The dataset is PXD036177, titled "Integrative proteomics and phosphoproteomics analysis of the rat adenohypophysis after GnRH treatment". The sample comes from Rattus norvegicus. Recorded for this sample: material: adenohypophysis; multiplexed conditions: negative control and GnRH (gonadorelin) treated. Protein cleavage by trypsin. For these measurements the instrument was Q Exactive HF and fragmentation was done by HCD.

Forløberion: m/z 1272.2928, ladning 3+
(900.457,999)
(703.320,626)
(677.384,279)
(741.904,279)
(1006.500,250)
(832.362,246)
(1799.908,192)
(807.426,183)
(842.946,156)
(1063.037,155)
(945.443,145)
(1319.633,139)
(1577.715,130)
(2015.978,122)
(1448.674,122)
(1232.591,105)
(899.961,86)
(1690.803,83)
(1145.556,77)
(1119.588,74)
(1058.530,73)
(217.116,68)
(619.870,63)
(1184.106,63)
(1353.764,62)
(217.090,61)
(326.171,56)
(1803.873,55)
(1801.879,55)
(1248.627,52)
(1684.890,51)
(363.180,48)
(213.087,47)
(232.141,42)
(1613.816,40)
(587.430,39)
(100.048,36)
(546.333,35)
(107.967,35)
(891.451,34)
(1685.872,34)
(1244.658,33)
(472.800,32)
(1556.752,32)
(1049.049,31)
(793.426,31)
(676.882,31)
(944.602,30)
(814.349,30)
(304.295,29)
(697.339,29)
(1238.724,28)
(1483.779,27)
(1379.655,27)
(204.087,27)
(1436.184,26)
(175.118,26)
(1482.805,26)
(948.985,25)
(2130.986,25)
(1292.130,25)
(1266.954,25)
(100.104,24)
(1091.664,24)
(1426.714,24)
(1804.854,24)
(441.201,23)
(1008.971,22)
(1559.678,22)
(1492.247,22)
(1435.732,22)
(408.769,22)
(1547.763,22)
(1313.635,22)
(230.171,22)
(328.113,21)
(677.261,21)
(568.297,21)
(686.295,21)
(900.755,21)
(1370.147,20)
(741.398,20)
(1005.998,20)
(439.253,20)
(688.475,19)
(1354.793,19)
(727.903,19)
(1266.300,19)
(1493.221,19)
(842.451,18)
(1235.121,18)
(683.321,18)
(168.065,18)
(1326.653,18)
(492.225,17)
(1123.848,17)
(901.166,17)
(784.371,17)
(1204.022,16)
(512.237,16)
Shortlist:
- (tmt)-K(tmt)TQQFFDEMADPDLLEESSSLLEPNEMGR (99%)
Chemical formula: C159[13C]8H262N38[15N]2O57S2 | Precursor mass error: +2.2 ppm | Cleavages seen: 27 of 28 | Source protein: V-type proton ATPase 116 kDa subunit a 1 (Atp6v0a1, P25286) | Species: Rattus norvegicus | Order taken from the database: P24-N25
Fragment ions:
175.118  y1
232.141  y2
363.180  y3
492.225  y4
703.320  y6
832.362  y7
945.443  y8
1058.530  y9
1145.556  y10
1232.591  y11
1319.633  y12
1448.674  y13
1577.715  y14
1690.803  y15
1803.873  y16
2015.978  y18
2130.986  y19
587.430  b1
688.475  b2
408.769  b3++
944.602  b4
472.800  b4++
1091.664  b5
546.333  b5++
1238.724  b6
619.870  b6++
1353.764  b7
677.384  b7++
1482.805  b8
741.904  b8++
807.426  b9++
1684.890  b10
842.946  b10++
1799.908  b11
900.457  b11++
948.985  b12++
1006.500  b13++
1063.037  b14++
1119.588  b15++
1184.106  b16++
1248.627  b17++
1292.130  b18++
1435.732  b21++
1492.247  b22++
686.295  y6-NH3
814.349  y7-H2O
891.451  b11-H2O++
1326.653  b19-H2O++
1370.147  b20-H2O++
1426.714  b21-H2O++
1547.763  b23-H2O++
1266.300  precursor-H2O+++
213.087  internal DP
326.171  internal PDL
328.113  internal DPD
439.253  internal PDLL
441.201  internal DPDL
568.297  internal PDLLE
697.339  internal PDLLEE
230.171  tag ion